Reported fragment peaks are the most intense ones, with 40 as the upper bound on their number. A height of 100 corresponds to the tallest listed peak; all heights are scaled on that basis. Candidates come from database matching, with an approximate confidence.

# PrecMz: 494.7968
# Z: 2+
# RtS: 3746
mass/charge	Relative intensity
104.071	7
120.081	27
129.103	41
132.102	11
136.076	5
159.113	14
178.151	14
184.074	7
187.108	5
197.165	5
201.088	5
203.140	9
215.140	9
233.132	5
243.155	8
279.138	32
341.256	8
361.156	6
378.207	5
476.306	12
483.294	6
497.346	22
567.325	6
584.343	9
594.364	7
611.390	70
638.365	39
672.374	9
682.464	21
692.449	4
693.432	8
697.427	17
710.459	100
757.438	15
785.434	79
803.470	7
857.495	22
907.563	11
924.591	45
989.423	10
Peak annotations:
132.102 y(1) +L
279.138 y(2) +M(+15.99)
378.207 y(3) +V
341.256 b(3) +KVL
497.346 b(5) +GV
611.390 b(6) +N
710.459 b(7) +V
857.495 b(8) +M(+15.99)
215.140 y(2)-CH4SO
584.343 y(6)-CH4SO
697.427 y(7)-CH4SO
594.364 b(6)-NH3
692.449 b(7)-H2O
693.432 b(7)-NH3
682.464 a(7)
361.156 NVM(+15.99) internal
Sequences that fit:
#1 KVLGVNVM(+15.99)L - 99%
PTMs: oxidation on M8
Elemental formula: C44H81N11O12S
Error: +0.4 ppm
Share of listed intensity explained: 48%
Cleavages seen: 5 of 8
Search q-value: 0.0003
From protein: Cellular retinoic acid-binding protein 2 (CRABP2, P29373)
Position in protein: 21-29
Measured neutral mass: 987.579 Da
Stretches of unproven order: K1-L3, G4-V5

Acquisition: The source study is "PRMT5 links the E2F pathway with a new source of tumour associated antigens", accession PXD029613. The sample material stems from Homo sapiens. HLA class I complexes immunoprecipitated with W6/32 antibody, eluted with acetic acid, peptides separated on ProSwift RP-1S into two pooled fractions (even/odd), label-free, Orbitrap Fusion Lumos. The sample: strain: HCT116; material: colon cancer cells. Digestion protocol: none (no protease). For these measurements the instrument was Orbitrap Fusion Lumos.